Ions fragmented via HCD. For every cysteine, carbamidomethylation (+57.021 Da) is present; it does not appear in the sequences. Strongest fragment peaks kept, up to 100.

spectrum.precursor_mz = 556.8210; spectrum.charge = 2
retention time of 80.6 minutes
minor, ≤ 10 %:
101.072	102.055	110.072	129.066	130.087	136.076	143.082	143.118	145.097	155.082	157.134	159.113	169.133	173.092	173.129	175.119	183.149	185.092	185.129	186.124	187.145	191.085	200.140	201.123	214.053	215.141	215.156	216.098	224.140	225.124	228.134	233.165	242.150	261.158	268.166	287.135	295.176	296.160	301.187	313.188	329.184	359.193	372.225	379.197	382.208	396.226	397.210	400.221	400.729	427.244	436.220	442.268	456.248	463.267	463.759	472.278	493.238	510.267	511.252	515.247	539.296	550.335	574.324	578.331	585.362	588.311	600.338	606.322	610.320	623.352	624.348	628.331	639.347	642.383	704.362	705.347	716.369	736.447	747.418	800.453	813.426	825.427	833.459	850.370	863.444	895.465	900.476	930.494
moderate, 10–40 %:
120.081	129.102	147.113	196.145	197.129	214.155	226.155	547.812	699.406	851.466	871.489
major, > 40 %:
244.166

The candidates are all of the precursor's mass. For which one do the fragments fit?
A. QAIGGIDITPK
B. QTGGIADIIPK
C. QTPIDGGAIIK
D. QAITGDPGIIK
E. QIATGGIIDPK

E, namely QIATGGIIDPK. For the b and y ions, the match counts are 6 for A, 5 for B, 2 for C, 6 for D and 12 for E.

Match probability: 99%
Assigned peaks: a1 101.072, y1-H2O 129.102, y1-NH3 130.087, int AT-CO 145.097, y1 147.113, int AT-H2O 155.082, int IA-CO 157.134, int AT 173.092, int IA 185.129, a2 214.155, int TGG 216.098, b2-H2O 224.140, b2-NH3 225.124, y2-H2O 226.155, int GGI 228.134, b2 242.150, y2 244.166, int ATGG 287.135, b3-H2O 295.176, b3-NH3 296.160, b3 313.188, int TGGI 329.184, y3 359.193, b4-H2O 396.226, b4-NH3 397.210, y8 2+ 400.729, y9-H2O 2+ 427.244, y4 472.278, b6-H2O 510.267, b6-NH3 511.252, prec-H2O 2+ 547.812, y5 585.362, b7-H2O 623.352, y6 642.383, y7 699.406, y8 800.453, b9-H2O 851.466, y9 871.489